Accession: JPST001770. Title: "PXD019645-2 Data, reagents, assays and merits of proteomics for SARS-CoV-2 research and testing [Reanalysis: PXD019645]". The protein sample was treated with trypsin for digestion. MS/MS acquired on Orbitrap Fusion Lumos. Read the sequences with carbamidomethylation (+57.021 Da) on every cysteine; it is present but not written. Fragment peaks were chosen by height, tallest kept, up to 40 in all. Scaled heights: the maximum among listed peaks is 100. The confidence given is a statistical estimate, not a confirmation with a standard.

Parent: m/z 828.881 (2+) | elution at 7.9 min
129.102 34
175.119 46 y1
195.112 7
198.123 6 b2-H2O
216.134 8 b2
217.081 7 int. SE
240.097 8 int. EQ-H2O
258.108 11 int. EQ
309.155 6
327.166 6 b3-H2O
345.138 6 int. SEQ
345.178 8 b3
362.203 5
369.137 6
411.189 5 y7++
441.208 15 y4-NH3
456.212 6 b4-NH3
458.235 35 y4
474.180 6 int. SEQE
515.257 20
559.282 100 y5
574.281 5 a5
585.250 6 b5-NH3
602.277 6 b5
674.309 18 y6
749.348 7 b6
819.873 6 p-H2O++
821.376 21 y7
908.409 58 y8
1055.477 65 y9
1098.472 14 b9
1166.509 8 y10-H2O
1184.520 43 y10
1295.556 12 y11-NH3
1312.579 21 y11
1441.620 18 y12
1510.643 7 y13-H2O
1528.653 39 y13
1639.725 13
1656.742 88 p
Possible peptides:
- KSEQEFSFDTPADR: 99%
Elemental formula: C71H105N19O27 | Explained intensity: 89% | Residues the ladder does not order: P11-D13